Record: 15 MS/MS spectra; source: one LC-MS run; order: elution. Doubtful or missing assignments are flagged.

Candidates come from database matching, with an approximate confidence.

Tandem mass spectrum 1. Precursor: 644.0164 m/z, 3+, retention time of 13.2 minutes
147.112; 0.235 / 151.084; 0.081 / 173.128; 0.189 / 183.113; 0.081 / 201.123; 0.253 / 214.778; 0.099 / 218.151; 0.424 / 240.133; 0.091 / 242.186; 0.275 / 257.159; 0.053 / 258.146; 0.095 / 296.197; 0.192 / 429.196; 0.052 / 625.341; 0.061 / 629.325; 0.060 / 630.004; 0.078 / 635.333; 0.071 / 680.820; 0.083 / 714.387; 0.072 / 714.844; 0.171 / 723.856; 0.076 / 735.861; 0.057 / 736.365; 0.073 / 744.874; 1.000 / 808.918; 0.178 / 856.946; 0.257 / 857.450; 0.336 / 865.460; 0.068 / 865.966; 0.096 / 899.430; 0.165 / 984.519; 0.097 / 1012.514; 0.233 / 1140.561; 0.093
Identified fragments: 147.112 is y1+; 173.128 is a2+; 183.113 is b2-H2O+; 201.123 is b2+; 218.151 is y2+; 240.133 is int(EK-H2O); 242.186 is int(IK); 258.146 is int(EK); 296.197 is b3-H2O+; 735.861 is y13-H2O++; 736.365 is y6+; 744.874 is y13++; 808.918 is y14++; 856.946 is b15++; 857.450 is b15++ iso1; 865.460 is y15++; 865.966 is y15++ iso1
Shortlist:
  VTIKPAPETEKRPQDAK, carrying a sodium ion in place of a proton (+21.982 Da) at an undetermined site (prob. 40%)

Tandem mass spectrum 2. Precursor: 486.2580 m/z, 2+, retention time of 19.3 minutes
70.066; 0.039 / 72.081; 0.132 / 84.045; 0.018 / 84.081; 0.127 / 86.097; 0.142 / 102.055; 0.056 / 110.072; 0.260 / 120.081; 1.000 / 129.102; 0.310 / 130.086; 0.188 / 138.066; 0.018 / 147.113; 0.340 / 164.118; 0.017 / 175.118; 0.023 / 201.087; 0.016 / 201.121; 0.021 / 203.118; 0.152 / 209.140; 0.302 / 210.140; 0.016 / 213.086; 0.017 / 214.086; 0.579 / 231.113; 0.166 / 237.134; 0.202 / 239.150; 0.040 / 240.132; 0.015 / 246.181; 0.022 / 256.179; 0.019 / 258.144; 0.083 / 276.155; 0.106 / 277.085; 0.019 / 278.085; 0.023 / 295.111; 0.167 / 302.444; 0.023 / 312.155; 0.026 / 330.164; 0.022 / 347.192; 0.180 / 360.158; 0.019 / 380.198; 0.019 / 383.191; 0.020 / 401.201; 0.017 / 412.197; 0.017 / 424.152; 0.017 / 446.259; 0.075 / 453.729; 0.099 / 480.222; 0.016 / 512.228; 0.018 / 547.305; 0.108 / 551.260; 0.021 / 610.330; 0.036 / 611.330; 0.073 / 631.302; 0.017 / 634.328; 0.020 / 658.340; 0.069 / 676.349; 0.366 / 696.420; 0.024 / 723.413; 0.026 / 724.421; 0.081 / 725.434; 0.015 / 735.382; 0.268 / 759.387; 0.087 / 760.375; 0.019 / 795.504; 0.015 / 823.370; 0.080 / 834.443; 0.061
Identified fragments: 72.081 is Imm-V; 86.097 is Imm-L/I; 110.072 is Imm-H; 175.118 is y1+; 209.140 is a2+; 237.134 is b2+; 634.328 is y5+; 735.382 is y6+; 834.443 is y7+
Shortlist:
  HVTVSIC(cam)R (prob. 50%)

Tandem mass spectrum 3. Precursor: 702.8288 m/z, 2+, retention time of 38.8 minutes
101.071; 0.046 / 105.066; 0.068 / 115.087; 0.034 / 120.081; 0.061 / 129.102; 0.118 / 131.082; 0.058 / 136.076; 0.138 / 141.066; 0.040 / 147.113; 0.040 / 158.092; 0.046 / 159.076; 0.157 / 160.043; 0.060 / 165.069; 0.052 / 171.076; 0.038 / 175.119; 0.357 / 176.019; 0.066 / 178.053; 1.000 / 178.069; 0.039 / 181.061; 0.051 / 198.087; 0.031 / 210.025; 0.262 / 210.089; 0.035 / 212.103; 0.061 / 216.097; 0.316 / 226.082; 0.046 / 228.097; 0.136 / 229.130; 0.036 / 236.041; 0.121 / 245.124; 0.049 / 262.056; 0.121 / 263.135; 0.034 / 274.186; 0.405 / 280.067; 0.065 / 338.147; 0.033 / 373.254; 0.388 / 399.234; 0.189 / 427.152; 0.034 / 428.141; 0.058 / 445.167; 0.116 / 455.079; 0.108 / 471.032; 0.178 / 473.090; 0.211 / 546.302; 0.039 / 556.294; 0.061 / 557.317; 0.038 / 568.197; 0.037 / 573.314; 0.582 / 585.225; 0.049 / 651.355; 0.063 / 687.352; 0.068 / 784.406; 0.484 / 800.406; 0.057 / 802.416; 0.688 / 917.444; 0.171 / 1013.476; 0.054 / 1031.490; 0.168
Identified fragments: 101.071 is Imm-Q; 131.082 is a2+; 141.066 is b2-H2O+; 158.092 is y1-NH3+; 159.076 is b2+; 175.119 is y1+; 228.097 is b3-H2O+; 274.186 is y2+; 373.254 is y3+; 445.167 is int(SQND); 573.314 is y4-H2O+; 585.225 is b6-H2O+; 802.416 is y6+; 917.444 is y7+; 1013.476 is y8-H2O+; 1031.490 is y8+
Shortlist:
  GTSQNDPNW(diox)VVR (prob. 85%)
Molecular formula: C58H89N19O22
Theoretical neutral mass: 1403.6430 Da
Error: +0.1 ppm
Bond coverage: 7 of 11

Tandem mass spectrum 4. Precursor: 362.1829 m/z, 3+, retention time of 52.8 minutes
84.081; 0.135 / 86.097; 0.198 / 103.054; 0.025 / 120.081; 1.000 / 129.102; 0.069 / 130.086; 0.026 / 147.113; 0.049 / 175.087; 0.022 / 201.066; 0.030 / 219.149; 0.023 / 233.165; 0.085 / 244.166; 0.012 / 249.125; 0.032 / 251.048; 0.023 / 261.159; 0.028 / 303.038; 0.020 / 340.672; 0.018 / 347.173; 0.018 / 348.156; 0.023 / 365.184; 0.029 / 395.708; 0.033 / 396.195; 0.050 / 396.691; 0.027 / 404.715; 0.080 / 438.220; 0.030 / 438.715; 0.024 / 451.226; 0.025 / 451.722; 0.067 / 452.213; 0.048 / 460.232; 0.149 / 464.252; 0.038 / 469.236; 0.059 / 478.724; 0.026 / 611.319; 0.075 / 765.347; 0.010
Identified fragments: 84.081 is Imm-K-NH3; 120.081 is Imm-F; 129.102 is y1-H2O+; 130.086 is y1-NH3+; 147.113 is y1+; 340.672 is b5++; 396.195 is b6-H2O++; 460.232 is y7-H2O++; 469.236 is y7++
Shortlist:
  FKFQEEEK (prob. 40%)
  LYHAFSAM(ox)K with an M+1 precursor (prob. 10%)
Different peptides fit this precursor.

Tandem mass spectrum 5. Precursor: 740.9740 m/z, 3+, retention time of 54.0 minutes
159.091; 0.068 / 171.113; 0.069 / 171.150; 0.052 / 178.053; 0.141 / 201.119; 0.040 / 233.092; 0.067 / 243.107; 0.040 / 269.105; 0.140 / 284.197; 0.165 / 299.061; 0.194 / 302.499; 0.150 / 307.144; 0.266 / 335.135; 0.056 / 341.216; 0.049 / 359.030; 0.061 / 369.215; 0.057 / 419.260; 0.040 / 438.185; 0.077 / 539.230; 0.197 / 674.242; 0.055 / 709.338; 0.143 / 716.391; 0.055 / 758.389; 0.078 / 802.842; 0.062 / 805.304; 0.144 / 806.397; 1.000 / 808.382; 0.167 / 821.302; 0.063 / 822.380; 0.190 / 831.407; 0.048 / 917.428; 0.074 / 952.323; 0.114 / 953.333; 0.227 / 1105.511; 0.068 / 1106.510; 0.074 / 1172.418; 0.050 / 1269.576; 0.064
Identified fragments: 171.113 is int(GL); 243.107 is int(NQ); 269.105 is b2+; 307.144 is y2+; 335.135 is int(YGN); 369.215 is int(PGLT); 438.185 is y3+; 539.230 is y4+; 709.338 is y6+; 806.397 is y7+; 917.428 is y8-NH3+; 953.333 is b8+; 1105.511 is y10+; 1106.510 is y10+ iso1
Shortlist:
  MHSM(ox)N(deam)GFMYGNQPGLTMC(cam)K (prob. 35%)
  MHSM(ox)NGFMYGN(deam)QPGLTMC(cam)K (prob. 20%)
  MHSM(ox)NGFMYGNQPGLTMC(cam)K with an M+1 precursor (prob. 15%)
  MHSM(ox)NGFMYGNQ(deam)PGLTMC(cam)K (prob. 10%)

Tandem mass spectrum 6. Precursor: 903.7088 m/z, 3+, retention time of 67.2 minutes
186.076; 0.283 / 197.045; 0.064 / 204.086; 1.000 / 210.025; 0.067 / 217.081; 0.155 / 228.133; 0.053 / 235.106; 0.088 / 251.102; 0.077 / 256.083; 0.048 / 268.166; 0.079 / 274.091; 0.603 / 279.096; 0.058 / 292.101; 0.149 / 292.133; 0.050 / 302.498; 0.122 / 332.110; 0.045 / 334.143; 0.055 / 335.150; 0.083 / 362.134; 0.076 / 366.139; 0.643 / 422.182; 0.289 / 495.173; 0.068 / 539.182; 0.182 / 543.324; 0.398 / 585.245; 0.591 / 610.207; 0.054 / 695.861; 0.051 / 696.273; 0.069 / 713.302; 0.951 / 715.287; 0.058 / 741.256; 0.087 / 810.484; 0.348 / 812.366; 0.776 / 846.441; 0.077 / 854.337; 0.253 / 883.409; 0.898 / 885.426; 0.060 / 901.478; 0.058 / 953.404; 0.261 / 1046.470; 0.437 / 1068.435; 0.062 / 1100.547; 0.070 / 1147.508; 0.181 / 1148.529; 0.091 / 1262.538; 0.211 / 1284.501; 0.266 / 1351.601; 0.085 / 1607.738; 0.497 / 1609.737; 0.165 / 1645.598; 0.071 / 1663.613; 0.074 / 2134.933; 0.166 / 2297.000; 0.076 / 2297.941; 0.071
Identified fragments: 217.081 is int(DT); 228.133 is int(VQ); 235.106 is int(YA); 251.102 is int(YS); 279.096 is int(DY); 332.110 is int(DTD); 335.150 is y2+; 362.134 is b6-H2O++; 422.182 is y3+; 495.173 is int(DTDY); 539.182 is b5+; 585.245 is y4+; 696.273 is y5-NH3+; 713.302 is y5+; 715.287 is b12-H2O++; 741.256 is b6+; 812.366 is y6+; 854.337 is b7+; 883.409 is y7+; 953.404 is b8+; 1046.470 is y8+; 1068.435 is b9+; 1147.508 is y9+; 1262.538 is y10+; 1284.501 is b11+
Shortlist:
  GNDDHW(ox)IVDTDYDTYAVQYSC(cam)R (prob. 75%)

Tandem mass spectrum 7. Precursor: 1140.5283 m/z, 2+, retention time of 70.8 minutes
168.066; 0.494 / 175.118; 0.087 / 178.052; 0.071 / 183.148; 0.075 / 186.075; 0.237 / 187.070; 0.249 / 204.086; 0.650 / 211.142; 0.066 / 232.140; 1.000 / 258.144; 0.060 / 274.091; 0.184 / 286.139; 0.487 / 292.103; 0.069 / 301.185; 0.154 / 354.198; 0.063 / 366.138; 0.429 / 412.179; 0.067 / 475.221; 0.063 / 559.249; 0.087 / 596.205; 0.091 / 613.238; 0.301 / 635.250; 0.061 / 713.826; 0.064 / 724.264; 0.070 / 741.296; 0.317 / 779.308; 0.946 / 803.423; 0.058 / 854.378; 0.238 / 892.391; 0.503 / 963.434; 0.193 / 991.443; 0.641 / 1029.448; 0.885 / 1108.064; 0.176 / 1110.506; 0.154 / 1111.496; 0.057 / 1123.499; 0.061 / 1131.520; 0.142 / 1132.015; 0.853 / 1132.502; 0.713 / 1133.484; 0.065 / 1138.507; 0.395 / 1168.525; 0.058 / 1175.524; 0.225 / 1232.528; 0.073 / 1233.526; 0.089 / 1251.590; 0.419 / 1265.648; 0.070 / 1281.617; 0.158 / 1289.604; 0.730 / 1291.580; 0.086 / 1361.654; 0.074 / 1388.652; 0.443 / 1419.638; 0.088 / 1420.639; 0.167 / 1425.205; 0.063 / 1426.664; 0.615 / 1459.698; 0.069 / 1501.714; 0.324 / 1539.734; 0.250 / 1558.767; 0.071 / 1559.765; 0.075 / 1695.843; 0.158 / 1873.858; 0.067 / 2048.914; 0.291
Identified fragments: 175.118 is y1+; 232.140 is y2+; 258.144 is int(IGS); 475.221 is y4+; 596.205 is b5-NH3+; 613.238 is b5+; 635.250 is y5+; 713.826 is y12++; 724.264 is b6-NH3+; 741.296 is b6+; 779.308 is y7+; 854.378 is b7+; 892.391 is y8+; 991.443 is b8+; 1029.448 is y9+; 1110.506 is a9+; 1131.520 is parent-H2O++; 1132.015 is parent-NH3++; 1138.507 is b9+; 1251.590 is b10+; 1289.604 is y11+; 1388.652 is b11+; 1426.664 is y12+; 1501.714 is b12+; 1539.734 is y13+; 1558.767 is b13+; 1559.765 is b13+ iso1; 2048.914 is b17+
Shortlist:
  C(cam)LN(-nh3)NQQLHFLHIGSC(cam)QDGR (prob. 25%)
  C(cam)LNN(-nh3)QQLHFLHIGSC(cam)QDGR (prob. 25%)
  C(cam)LNNQ(-nh3)QLHFLHIGSC(cam)QDGR (prob. 20%)
The fragments leave the site open.

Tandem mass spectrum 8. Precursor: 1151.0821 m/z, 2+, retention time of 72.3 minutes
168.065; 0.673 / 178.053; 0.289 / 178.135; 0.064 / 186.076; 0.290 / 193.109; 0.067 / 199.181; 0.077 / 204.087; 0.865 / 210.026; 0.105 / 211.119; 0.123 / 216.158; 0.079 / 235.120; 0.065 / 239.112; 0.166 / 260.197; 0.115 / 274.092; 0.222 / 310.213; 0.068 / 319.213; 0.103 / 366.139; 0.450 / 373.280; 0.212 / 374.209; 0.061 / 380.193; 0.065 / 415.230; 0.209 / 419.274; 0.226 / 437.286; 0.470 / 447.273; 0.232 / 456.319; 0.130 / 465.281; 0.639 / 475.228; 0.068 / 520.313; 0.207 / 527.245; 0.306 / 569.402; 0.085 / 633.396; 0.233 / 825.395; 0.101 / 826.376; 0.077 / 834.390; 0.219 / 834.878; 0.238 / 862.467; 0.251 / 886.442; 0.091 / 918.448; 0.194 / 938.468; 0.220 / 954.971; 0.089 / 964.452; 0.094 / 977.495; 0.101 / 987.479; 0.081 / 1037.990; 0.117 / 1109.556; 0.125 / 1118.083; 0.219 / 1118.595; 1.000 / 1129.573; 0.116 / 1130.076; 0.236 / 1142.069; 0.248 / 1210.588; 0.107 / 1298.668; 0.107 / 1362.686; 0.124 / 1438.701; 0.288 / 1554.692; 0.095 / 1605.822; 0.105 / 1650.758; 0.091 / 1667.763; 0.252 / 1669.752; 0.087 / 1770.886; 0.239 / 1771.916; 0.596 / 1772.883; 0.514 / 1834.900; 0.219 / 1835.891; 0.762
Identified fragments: 199.181 is a2+; 260.197 is y2+; 310.213 is b3-H2O+; 373.280 is y3+; 374.209 is int(IM(ox)L); 437.286 is a4+; 447.273 is b4-H2O+; 456.319 is y4-CH4SO+; 465.281 is b4+; 520.313 is y4+; 569.402 is y5-CH4SO+; 633.396 is y5+; 825.395 is b15-H2O++; 834.390 is b15++; 862.467 is y7+; 886.442 is y16-CH4SO++; 918.448 is y16++; 938.468 is b8+; 964.452 is b17++; 977.495 is y8+; 1109.556 is b10+; 1142.069 is parent-NH3++; 1210.588 is b11+; 1362.686 is y12+; 1438.701 is b13+; 1650.758 is b15-NH3+; 1667.763 is b15+; 1835.891 is y16+
Shortlist:
  IITHPNFN(deam)GNTLDNDIM(ox)LIK with an M+1 precursor (prob. 80%)
  IITHPN(deam)FNGNTLDNDIM(ox)LIK with an M+1 precursor (prob. 10%)

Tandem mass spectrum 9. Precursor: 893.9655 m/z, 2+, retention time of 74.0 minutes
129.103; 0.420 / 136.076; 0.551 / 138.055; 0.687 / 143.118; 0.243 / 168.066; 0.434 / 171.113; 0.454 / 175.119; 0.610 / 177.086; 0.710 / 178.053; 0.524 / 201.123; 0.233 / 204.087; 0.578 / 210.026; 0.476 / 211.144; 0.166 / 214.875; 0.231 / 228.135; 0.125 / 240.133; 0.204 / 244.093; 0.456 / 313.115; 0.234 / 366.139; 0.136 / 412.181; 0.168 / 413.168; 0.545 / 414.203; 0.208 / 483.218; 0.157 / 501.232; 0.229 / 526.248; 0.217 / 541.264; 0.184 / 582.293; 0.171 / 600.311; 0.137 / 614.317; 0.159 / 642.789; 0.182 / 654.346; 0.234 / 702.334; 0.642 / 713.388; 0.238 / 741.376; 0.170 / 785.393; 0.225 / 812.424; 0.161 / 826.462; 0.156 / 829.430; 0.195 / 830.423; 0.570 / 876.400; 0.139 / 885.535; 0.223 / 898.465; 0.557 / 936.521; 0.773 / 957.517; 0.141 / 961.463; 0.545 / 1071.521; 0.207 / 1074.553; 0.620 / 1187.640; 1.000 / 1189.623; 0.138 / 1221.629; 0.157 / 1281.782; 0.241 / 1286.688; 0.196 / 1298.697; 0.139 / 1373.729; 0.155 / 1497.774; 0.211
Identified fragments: 143.118 is a2+; 171.113 is b2+; 177.086 is y2+; 413.168 is int(PDAE); 414.203 is b4+; 483.218 is b5-H2O+; 501.232 is b5+; 582.293 is b6-H2O+; 600.311 is b6+; 702.334 is y7+; 713.388 is b7+; 812.424 is y8-H2O+; 826.462 is b8+; 830.423 is y8+; 957.517 is b9+; 961.463 is y9+; 1074.553 is y10+; 1187.640 is y11+; 1286.688 is y12+; 1373.729 is y13+; 1497.774 is b14+
Shortlist:
  AVDQSVLLMKPDAELSA (prob. 99%)
Molecular formula: C77H131N19O27S
Theoretical neutral mass: 1785.9183 Da
Error: -1.0 ppm
Bond coverage: 10 of 16
Cleavage: one end was not made by the enzyme

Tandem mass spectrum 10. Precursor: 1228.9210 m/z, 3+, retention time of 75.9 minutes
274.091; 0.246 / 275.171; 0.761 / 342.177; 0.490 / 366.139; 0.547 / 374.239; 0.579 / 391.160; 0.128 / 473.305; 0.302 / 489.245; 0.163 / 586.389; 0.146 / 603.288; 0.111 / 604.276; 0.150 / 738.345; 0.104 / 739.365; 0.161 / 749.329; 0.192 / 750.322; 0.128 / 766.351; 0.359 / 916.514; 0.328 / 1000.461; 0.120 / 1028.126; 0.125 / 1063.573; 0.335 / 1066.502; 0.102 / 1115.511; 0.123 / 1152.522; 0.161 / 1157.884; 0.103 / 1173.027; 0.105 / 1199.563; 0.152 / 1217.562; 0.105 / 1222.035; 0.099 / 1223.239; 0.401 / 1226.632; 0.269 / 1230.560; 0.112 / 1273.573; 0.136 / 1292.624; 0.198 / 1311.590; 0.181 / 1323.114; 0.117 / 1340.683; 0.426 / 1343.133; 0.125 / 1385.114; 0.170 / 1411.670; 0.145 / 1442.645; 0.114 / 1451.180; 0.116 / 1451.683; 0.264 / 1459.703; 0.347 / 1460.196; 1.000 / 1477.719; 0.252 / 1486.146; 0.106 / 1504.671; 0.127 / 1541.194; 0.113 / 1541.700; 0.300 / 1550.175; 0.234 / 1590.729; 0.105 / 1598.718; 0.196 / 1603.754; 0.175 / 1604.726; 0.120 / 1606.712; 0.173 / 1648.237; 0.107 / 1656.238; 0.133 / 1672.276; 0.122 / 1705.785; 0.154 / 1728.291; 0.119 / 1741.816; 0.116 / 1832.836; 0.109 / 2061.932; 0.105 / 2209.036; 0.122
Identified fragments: 275.171 is y3+; 342.177 is b3+; 374.239 is y4+; 473.305 is y5+; 489.245 is b4+; 586.389 is y6+; 603.288 is b5+; 739.365 is y14++; 749.329 is b6-NH3+; 766.351 is b6+; 916.514 is y10+; 1000.461 is b8+; 1063.573 is y11+; 1173.027 is b20++; 1199.563 is y22++; 1223.239 is parent-NH3+++; 1226.632 is y12+; 1292.624 is y24++; 1311.590 is b22++; 1340.683 is y13+; 1343.133 is y25++; 1385.114 is b23++; 1411.670 is y26++; 1451.180 is y27-H2O++; 1451.683 is y27-NH3++; 1460.196 is y27++; 1477.719 is y14+; 1550.175 is b27++; 1606.712 is b28++; 1656.238 is b29++; 1672.276 is y30++; 1705.785 is b30++; 1832.836 is b16+
Shortlist:
  NVQFNYPHTSVTDVTQ(deam)NNFHNYFGGSEIVVAGK (prob. 40%)
  NVQFNYPHTSVTDVTQN(deam)NFHNYFGGSEIVVAGK (prob. 10%)
  NVQFNYPHTSVTDVTQNN(deam)FHNYFGGSEIVVAGK (prob. 10%)
The fragments leave the site open.

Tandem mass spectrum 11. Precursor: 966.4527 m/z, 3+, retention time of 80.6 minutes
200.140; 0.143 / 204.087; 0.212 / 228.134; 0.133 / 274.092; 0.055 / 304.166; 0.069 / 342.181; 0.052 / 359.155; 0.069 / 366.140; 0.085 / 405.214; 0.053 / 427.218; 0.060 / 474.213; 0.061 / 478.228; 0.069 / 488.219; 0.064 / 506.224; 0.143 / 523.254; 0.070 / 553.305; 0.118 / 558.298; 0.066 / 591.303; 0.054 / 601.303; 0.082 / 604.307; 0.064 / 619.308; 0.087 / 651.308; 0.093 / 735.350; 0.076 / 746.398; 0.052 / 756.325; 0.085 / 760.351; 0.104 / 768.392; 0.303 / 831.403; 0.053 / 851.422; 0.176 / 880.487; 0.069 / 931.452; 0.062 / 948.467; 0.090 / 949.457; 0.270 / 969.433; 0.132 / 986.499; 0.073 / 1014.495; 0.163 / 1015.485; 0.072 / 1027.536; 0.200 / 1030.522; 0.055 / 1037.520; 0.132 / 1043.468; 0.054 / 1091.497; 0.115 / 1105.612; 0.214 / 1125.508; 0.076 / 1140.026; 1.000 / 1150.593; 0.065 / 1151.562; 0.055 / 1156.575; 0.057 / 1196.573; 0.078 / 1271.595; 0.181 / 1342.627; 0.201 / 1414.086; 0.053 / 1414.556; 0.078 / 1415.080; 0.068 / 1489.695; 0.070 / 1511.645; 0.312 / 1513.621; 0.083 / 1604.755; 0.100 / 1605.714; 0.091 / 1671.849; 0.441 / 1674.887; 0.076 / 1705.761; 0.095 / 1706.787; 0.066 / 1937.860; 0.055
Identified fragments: 304.166 is int(VGF); 342.181 is int(PPF); 359.155 is b4+; 427.218 is int(PTLD); 478.228 is a5+; 488.219 is b5-H2O+; 506.224 is b5+; 601.303 is b6-H2O+; 619.308 is b6+; 756.325 is y12++; 969.433 is y16++; 1015.485 is b18++; 1091.497 is y18++; 1140.026 is y19++; 1196.573 is y20++; 1511.645 is y12+; 1937.860 is y16+
Shortlist:
  SDVGFLPPFPTLDPEEKC(cam)Q(deam)AYESNR (prob. 75%)
  SDVGFLPPFPTLDPEEKC(cam)QAYESN(deam)R (prob. 5%)
The fragments leave the site open.

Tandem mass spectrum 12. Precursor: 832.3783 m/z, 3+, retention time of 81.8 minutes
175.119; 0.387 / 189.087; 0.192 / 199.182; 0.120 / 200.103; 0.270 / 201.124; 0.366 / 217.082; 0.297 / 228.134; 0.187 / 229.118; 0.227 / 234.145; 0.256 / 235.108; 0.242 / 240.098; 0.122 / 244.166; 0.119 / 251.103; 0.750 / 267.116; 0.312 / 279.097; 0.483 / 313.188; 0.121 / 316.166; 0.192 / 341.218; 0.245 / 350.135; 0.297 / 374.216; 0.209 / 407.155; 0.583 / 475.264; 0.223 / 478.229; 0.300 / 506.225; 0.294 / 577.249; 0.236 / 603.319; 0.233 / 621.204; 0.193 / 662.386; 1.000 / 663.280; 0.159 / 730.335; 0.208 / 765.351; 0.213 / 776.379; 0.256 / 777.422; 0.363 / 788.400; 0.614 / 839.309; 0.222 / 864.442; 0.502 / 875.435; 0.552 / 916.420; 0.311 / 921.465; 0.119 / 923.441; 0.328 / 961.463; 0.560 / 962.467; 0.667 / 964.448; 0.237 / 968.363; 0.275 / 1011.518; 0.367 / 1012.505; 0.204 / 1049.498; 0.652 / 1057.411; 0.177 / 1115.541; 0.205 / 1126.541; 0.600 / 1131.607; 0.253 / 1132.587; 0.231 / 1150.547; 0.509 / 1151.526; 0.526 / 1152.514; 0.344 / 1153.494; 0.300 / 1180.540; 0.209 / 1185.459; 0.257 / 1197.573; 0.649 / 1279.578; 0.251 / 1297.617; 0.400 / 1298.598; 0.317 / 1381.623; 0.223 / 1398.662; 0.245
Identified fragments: 175.119 is y1+; 228.134 is int(AGV); 251.103 is a2+; 279.097 is b2+; 350.135 is b3+; 374.216 is y3+; 407.155 is b4+; 475.264 is y4+; 478.229 is a5+; 506.225 is b5+; 603.319 is y5+; 776.379 is y15-NH3++; 788.400 is y7+; 875.435 is y8+; 962.467 is y9+; 1049.498 is y10+; 1150.547 is y11+; 1297.617 is y12+; 1381.623 is y13-NH3+; 1398.662 is y13+
Shortlist:
  DYAGVFSDAGLTFTSSSGQQTAQR with an M+1 precursor (prob. 65%)

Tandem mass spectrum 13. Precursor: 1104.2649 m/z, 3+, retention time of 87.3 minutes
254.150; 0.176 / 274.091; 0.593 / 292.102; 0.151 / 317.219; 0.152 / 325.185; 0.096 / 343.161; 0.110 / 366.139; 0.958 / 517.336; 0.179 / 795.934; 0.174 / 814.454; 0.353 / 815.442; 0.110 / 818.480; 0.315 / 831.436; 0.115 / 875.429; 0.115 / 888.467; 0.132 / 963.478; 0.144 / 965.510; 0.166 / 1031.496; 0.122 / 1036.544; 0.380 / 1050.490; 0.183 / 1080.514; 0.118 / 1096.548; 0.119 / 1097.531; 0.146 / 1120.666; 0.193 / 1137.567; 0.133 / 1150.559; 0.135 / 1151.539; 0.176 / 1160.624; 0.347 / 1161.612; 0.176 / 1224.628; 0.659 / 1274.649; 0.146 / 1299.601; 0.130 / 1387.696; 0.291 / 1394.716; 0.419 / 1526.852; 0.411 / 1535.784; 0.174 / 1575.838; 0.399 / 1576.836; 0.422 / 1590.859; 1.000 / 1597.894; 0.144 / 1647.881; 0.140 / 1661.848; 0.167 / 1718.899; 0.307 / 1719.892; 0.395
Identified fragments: 254.150 is int(PVG); 317.219 is y3+; 325.185 is int(APVG); 343.161 is int(DQV); 517.336 is y5+; 795.934 is y16++; 815.442 is b14-H2O++; 818.480 is y8+; 831.436 is y17++; 965.510 is y9+; 1036.544 is y10+; 1160.624 is y12-CH4SO+; 1224.628 is y12+; 1274.649 is b11+; 1387.696 is b12+; 1394.716 is y14+; 1526.852 is y16-CH4SO+; 1590.859 is y16+; 1597.894 is y17-CH4SO+; 1647.881 is b14+; 1718.899 is b15+; 1719.892 is b15+ iso1
Shortlist:
  VLKDQVNTFDNIFIAPVGISTAM(ox)GMISLGLK with an M+2 precursor (prob. 85%)
Molecular formula: C149H246N36O44S2
Theoretical neutral mass: 3307.7560 Da
Bond coverage: 11 of 30

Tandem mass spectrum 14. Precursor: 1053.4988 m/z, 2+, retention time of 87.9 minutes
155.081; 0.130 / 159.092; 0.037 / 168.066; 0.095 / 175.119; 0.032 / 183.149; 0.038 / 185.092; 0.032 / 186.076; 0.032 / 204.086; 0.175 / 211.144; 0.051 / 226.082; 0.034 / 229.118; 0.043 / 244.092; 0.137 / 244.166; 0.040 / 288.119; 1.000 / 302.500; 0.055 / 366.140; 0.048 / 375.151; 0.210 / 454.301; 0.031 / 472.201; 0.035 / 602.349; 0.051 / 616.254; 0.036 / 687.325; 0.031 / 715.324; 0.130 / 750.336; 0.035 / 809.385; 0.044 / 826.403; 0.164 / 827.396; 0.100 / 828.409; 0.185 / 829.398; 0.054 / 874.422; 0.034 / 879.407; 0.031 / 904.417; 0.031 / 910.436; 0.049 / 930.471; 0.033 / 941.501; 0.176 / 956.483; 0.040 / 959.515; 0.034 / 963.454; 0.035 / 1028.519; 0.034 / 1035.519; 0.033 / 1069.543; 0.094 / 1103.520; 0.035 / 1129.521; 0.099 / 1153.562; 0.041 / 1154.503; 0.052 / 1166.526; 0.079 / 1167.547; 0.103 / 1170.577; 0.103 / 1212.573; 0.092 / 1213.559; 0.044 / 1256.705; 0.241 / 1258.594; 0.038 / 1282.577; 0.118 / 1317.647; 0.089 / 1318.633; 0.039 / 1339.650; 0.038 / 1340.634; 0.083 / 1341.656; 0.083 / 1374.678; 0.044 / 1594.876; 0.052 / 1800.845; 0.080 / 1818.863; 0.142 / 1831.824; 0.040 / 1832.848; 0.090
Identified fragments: 288.119 is y3+; 375.151 is y4+; 454.301 is int(VLLQ); 472.201 is int(DQEV); 616.254 is b5+; 687.325 is a6+; 715.324 is b6+; 828.409 is b7+; 941.501 is b8+; 1069.543 is b9+; 1153.562 is b10-NH3+; 1317.647 is b11+; 1800.845 is b16-H2O+; 1818.863 is b16+
Shortlist:
  DKDQEVLLQTFLDDASPGD (prob. 90%)
Molecular formula: C90H140N22O36
Theoretical neutral mass: 2104.9801 Da
Error: +1.4 ppm
Bond coverage: 8 of 18
Cleavage: one end was not made by the enzyme

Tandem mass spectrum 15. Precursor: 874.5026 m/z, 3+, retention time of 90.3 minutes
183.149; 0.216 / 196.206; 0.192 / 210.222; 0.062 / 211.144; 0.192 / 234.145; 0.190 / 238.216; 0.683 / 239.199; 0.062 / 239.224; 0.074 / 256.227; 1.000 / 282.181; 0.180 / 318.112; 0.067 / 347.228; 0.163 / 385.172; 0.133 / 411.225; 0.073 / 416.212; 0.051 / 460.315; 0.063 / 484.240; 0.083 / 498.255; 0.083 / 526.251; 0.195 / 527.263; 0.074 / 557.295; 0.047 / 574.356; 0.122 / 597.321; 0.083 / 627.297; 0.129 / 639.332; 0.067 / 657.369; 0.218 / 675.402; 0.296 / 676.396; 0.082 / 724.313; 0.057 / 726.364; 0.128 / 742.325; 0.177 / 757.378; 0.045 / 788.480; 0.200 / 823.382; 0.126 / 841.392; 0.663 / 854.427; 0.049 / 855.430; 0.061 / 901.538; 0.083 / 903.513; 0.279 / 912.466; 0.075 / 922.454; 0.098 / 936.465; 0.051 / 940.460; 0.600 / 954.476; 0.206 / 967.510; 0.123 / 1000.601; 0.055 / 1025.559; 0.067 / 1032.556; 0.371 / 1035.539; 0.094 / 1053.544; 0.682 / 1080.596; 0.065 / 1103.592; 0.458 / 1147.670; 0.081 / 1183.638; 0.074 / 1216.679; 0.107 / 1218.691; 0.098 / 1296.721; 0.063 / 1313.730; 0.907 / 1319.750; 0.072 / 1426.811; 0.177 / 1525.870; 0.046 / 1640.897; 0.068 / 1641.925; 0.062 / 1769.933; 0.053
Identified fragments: 526.251 is y4+; 639.332 is y5+; 967.510 is y8+; 1080.596 is y9+
Shortlist:
  ANRPFLVFIREVPLNTIIFM(ox)GR with an M+2 precursor (prob. 45%)

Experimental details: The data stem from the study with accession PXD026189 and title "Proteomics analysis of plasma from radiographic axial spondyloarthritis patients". Source species: Homo sapiens. Plasma depleted of six abundant proteins (Hu6 affinity cartridge), short SDS-PAGE migration, single band excised, trypsin digestion, label-free LC-MS/MS on Q Exactive HF. The sample: material: depleted plasma; treatment: adalimumab; clinical group: axial spondyloarthritis, non-responder. Proteolytic enzyme: trypsin. Recorded on Q Exactive HF.